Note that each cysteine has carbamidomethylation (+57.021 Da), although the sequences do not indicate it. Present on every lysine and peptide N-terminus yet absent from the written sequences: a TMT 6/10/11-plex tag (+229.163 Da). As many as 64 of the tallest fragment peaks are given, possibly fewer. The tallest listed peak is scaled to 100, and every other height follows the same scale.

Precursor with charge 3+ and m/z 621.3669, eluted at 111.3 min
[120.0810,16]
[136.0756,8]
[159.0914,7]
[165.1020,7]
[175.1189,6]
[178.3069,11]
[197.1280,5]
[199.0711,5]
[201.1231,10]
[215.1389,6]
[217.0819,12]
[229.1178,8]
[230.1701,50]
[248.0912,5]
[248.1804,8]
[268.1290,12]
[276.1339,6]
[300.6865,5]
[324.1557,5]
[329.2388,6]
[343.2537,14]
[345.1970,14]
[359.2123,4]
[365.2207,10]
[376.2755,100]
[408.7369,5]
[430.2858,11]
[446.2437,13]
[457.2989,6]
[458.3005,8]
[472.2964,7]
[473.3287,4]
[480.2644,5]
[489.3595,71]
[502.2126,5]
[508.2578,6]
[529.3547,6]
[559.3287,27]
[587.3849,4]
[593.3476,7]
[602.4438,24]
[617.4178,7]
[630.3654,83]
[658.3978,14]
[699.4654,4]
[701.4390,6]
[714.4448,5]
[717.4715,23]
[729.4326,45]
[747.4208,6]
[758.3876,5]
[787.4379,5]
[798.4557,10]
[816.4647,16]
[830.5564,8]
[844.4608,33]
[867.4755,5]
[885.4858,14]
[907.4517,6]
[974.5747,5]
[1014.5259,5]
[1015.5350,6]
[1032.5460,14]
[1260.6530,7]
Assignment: SELAVSSELDLLK
Chance of being right: 99%
Other contenders: -
Molecular formula: C77[13C]8H146N16[15N]2O27
Calculated mass: 1861.0814 Da
Precursor error: -1.4 ppm
Bond coverage: 10 of 12
Source protein: Galectin-3-binding protein (Lgals3bp, Q07797)
Location: 311-323
Taxon: Mus musculus
Precursor neutral mass: 1861.079 Da
Interpreted peaks:
[120.0810,16] = ?
[136.0756,8] = ?
[159.0914,7] = ?
[165.1020,7] = ?
[175.1189,6] = ?
[178.3069,11] = ?
[197.1280,5] = ?
[199.0711,5] = SE-H2O internal
[201.1231,10] = LD-CO internal
[215.1389,6] = ?
[217.0819,12] = SE internal
[229.1178,8] = LD internal
[230.1701,50] = tag ion
[248.0912,5] = ?
[248.1804,8] = ?
[268.1290,12] = ?
[276.1339,6] = ?
[300.6865,5] = ?
[324.1557,5] = ?
[329.2388,6] = ?
[343.2537,14] = ?
[345.1970,14] = ?
[359.2123,4] = ?
[365.2207,10] = ?
[376.2755,100] = y1
[408.7369,5] = ?
[430.2858,11] = ?
[446.2437,13] = b2
[457.2989,6] = ?
[458.3005,8] = ?
[472.2964,7] = ?
[473.3287,4] = ?
[480.2644,5] = ?
[489.3595,71] = y2
[502.2126,5] = ?
[508.2578,6] = ?
[529.3547,6] = ?
[559.3287,27] = b3
[587.3849,4] = ?
[593.3476,7] = ?
[602.4438,24] = y3
[617.4178,7] = ?
[630.3654,83] = b4
[658.3978,14] = ?
[699.4654,4] = y4-H2O
[701.4390,6] = a5
[714.4448,5] = ?
[717.4715,23] = y4
[729.4326,45] = b5
[747.4208,6] = ?
[758.3876,5] = ?
[787.4379,5] = ?
[798.4557,10] = b6-H2O
[816.4647,16] = b6
[830.5564,8] = y5
[844.4608,33] = ?
[867.4755,5] = ?
[885.4858,14] = b7-H2O
[907.4517,6] = ?
[974.5747,5] = ?
[1014.5259,5] = b8-H2O
[1015.5350,6] = b8-H2O M+1
[1032.5460,14] = b8
[1260.6530,7] = b10

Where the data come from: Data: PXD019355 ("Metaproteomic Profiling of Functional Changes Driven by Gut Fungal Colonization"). Origin (species): Mus musculus. The sample: material: jejunal tissue. Proteolytic enzyme: trypsin. Acquired on Orbitrap Fusion Lumos with HCD.